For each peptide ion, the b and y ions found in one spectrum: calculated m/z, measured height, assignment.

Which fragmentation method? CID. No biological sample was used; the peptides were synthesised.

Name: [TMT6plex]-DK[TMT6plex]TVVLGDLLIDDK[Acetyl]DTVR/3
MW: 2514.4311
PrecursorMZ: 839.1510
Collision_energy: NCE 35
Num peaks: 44
345.20 3 b1
375.24 4 y3
388.20 2 y6²⁺
402.26 4 b3²⁺
451.79 15 b4²⁺
490.26 2 y4
501.32 16 b5²⁺
502.26 7 y8²⁺
557.87 18 b6²⁺
558.80 2 y9²⁺
586.38 8 b7²⁺
643.89 100 b8²⁺
660.37 13 y5
700.43 65 b9²⁺
701.36 7 y12²⁺
702.46 1 b2
756.97 51 b10²⁺
757.91 7 y13²⁺
775.39 17 y6
803.50 2 b3
807.44 3 y14²⁺
813.52 15 b11²⁺
871.03 15 b12²⁺
890.42 27 y7
902.57 3 b4
928.54 12 b13²⁺
1001.64 4 b5
1003.51 32 y8
1013.60 4 b14²⁺
1071.11 5 b15²⁺
1086.13 5 y17²⁺
1114.72 2 b6
1116.59 17 y9
1121.63 4 b16²⁺
1171.17 4 b17²⁺
1171.75 5 b7
1229.67 11 y10
1286.77 3 b8
1344.70 2 y11
1399.86 1 b9
1401.72 7 y12
1512.94 1 b10
1514.81 3 y13
1613.87 2 y14

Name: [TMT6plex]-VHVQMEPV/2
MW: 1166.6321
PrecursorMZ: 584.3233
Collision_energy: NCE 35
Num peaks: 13
215.14 47 y2
344.18 2 y3
347.22 18 b4²⁺
412.74 14 b5²⁺
466.30 6 b2
475.22 2 y4
477.26 92 b6²⁺
525.78 26 b7²⁺
565.37 12 b3
603.28 2 y5
693.42 15 b4
824.47 14 b5
953.51 100 b6

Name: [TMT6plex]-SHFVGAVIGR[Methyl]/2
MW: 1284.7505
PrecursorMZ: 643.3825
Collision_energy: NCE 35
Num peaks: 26
189.13 15 y1
246.16 4 y2
317.20 30 b1
343.22 3 y7²⁺
359.24 6 y3
379.21 58 b5²⁺
414.73 100 b6²⁺
416.76 2 y8²⁺
454.26 38 b2
458.31 17 y4
464.27 33 b7²⁺
485.29 13 y9²⁺
520.81 5 b8²⁺
529.35 9 y5
549.32 6 b9²⁺
586.37 65 y6
601.33 51 b3
685.44 63 y7
700.40 31 b4
757.42 12 b5
828.46 90 b6
832.50 64 y8
927.52 36 b7
969.56 52 y9
1040.61 15 b8
1097.63 38 b9

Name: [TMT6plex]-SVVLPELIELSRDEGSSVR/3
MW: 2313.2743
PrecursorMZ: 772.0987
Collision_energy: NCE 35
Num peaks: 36
274.19 1 y2
317.20 11 b1
361.22 1 y3
416.27 18 b2
448.25 2 y4
453.23 2 y8²⁺
496.74 2 y9²⁺
505.27 32 y5
515.34 34 b3
553.28 17 y10²⁺
617.80 4 y11²⁺
628.42 60 b4
634.32 59 y6
674.35 2 y12²⁺
725.48 1 b5
730.89 53 y13²⁺
749.34 17 y7
783.48 9 b12²⁺
795.41 1 y14²⁺
840.99 100 b13²⁺
843.94 33 y15²⁺
854.52 44 b6
900.48 20 y16²⁺
905.44 47 y8
934.02 6 b15²⁺
950.01 40 y17²⁺
967.60 22 b7
977.54 11 b16²⁺
992.48 2 y9
999.55 29 y18²⁺
1021.05 27 b17²⁺
1070.59 34 b18²⁺
1080.69 53 b8
1105.56 1 y10
1209.73 9 b9
1322.81 1 b10

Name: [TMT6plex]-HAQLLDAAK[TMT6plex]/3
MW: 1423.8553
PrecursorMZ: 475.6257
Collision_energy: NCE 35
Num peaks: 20
259.68 1 y3²⁺
283.67 12 b3²⁺
317.19 3 y4²⁺
340.21 65 b4²⁺
367.23 1 b1
373.73 4 y5²⁺
376.28 56 y1
396.75 65 b5²⁺
430.28 3 y6²⁺
438.27 3 b2
447.31 60 y2
454.26 100 b6²⁺
489.78 93 b7²⁺
518.35 30 y3
525.30 39 b8²⁺
566.32 7 b3
633.38 57 y4
679.41 11 b4
746.46 7 y5
792.49 4 b5

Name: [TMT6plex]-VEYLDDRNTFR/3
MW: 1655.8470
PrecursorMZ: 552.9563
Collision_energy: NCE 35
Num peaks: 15
175.12 2 y1
329.24 1 b1
347.19 26 y5²⁺
404.71 100 y6²⁺
423.24 1 y3
458.28 5 b2
518.76 1 y8²⁺
537.28 4 y4
600.29 4 y9²⁺
621.34 4 b3
668.34 2 b9²⁺
734.43 2 b4
741.87 4 b10²⁺
849.46 48 b5
964.48 4 b6

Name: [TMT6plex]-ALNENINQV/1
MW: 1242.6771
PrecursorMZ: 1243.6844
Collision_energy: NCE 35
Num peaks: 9
414.29 7 b2
528.33 16 b3
657.38 37 b4
771.42 77 b5
830.40 1 y7
884.50 87 b6
943.48 3 y8
998.55 59 b7
1126.61 100 b8

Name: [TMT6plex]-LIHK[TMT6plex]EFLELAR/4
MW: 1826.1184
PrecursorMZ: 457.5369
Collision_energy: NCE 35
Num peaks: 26
175.12 4 y1
246.16 6 y2
297.20 22 b3²⁺
301.19 2 y5²⁺
317.56 26 b4³⁺
343.25 17 b1
359.24 19 y3
360.57 100 b5³⁺
374.72 1 y6²⁺
409.59 96 b6³⁺
447.29 41 b7³⁺
475.83 13 b4²⁺
488.28 42 y4
490.30 34 b8³⁺
528.00 8 b9³⁺
540.35 16 b5²⁺
551.68 3 b10³⁺
593.40 1 b3
601.37 27 y5
613.89 19 b6²⁺
617.87 29 y8²⁺
670.43 6 b7²⁺
686.40 1 y9²⁺
734.95 2 b8²⁺
748.44 12 y6
877.48 6 y7

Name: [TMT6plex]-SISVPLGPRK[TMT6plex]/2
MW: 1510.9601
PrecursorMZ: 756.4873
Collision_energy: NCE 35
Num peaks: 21
317.20 16 b1
376.28 18 y1
430.29 15 b2
448.80 12 y6²⁺
498.33 4 y7²⁺
517.32 45 b3
541.85 3 y8²⁺
568.85 7 b9²⁺
598.39 31 y9²⁺
616.39 48 b4
629.43 4 y3
686.45 12 y4
713.44 3 b5
799.54 4 y5
826.52 8 b6
883.55 4 b7
896.59 100 y6
995.66 12 y7
1082.69 30 y8
1136.70 12 b9
1195.77 12 y9

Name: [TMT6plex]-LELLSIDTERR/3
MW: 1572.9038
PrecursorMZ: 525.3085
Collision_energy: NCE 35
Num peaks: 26
166.11 47 y2²⁺
175.12 18 y1
230.63 9 y3²⁺
281.16 100 y4²⁺
331.22 8 y2
338.67 7 y5²⁺
343.25 7 b1
395.21 7 y6²⁺
438.73 10 y7²⁺
460.26 2 y3
472.30 32 b2
495.27 4 y8²⁺
551.81 12 y9²⁺
561.31 12 y4
585.38 58 b3
616.34 21 y10²⁺
676.34 9 y5
698.46 35 b4
700.40 34 b10²⁺
785.50 32 b5
789.42 2 y6
876.45 3 y7
898.58 4 b6
1013.61 39 b7
1114.66 2 b8
1243.70 21 b9

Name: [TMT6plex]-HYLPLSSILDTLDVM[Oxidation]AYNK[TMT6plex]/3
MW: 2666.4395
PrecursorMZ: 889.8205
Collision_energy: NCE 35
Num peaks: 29
376.28 38 y1
470.78 3 b6²⁺
490.32 21 y2
514.29 3 b7²⁺
570.83 7 b8²⁺
627.38 7 b9²⁺
643.38 10 b3
653.38 21 y3
684.89 21 b10²⁺
707.86 3 y10²⁺
724.42 21 y4
735.41 14 b11²⁺
740.43 3 b4
791.96 7 b12²⁺
820.94 3 y12²⁺
849.47 52 b13²⁺
853.51 10 b5
871.45 100 y5
899.00 10 b14²⁺
940.55 3 b6
964.52 3 y15²⁺
970.52 7 y6
972.52 45 b15²⁺
1008.04 38 b16²⁺
1085.55 17 y7
1089.57 34 b17²⁺
1140.66 3 b8
1146.59 14 b18²⁺
1151.12 3 y18²⁺